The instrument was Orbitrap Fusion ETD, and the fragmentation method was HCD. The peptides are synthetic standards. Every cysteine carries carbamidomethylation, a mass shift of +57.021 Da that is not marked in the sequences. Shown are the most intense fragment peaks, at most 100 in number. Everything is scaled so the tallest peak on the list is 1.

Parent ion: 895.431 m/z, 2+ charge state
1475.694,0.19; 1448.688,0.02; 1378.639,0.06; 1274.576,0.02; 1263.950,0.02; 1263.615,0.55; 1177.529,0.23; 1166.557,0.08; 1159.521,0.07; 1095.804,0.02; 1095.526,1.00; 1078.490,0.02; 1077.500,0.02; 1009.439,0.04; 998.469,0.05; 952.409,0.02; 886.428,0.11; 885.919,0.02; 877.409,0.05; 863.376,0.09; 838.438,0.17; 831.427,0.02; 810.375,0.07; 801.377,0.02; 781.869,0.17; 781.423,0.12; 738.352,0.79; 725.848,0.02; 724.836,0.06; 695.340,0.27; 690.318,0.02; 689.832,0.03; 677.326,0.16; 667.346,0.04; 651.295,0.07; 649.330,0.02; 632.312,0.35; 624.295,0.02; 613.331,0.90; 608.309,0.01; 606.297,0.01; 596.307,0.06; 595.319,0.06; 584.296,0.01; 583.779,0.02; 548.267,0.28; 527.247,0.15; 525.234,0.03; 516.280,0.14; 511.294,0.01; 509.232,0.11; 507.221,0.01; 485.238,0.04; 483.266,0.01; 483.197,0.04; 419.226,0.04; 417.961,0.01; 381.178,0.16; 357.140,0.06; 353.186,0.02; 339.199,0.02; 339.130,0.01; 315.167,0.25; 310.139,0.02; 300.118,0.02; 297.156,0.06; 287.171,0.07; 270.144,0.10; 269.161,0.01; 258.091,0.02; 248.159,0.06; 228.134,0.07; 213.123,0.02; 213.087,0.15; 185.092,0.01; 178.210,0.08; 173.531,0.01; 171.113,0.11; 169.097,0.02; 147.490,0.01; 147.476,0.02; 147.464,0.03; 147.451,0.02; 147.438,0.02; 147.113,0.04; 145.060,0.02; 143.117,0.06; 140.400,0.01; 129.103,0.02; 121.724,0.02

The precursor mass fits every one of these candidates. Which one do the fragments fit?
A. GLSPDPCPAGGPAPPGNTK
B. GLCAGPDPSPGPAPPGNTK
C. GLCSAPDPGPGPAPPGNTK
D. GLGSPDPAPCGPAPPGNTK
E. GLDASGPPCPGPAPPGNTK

Option: D; peptide: GLGSPDPAPCGPAPPGNTK.

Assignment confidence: 0.99
Annotation: 1095.53 y11, 613.33 y6, 738.35 y15^2+, 1263.62 y13, 632.31 y13^2+, 548.27 y11^2+, 695.34 b8, 315.17 b4, 1177.53 b13, 1475.69 y15, 838.44 y9, 781.87 y16^2+, 381.18 internal-PDPA, 677.33 b8-H2O, 213.09 internal-PD, 527.25 b6, 516.28 y5, 781.42 y8, 886.43 precursor-H2O^2+, 509.23 b6-H2O, 171.11 b2, 1166.56 y12, 228.13 b3, 287.17 a4, 810.38 y17^2+, 1159.52 b13-H2O, 297.16 b4-H2O, 595.32 y6-H2O, 596.31 y6-NH3, 143.12 a2, 1378.64 y14, 248.16 y2, 357.14 internal-GSPD, 998.47 y10, 483.20 internal-PAPCG, 1009.44 b11, 419.23 y4, 147.11 y1, 667.35 y7-NH3, 689.83 y14^2+, 624.30 b7, 583.78 y12^2+, 1274.58 b14, 300.12 internal-SPD, 801.38 y17-H2O^2+, 952.41 b10, 1078.49 y11-NH3, 1077.50 y11-H2O, 145.06 internal-GS, 169.10 internal-PA, 310.14 internal-PDP, 258.09 internal-PC, 129.10 y1-H2O, 606.30 b7-H2O, 185.09 internal-SP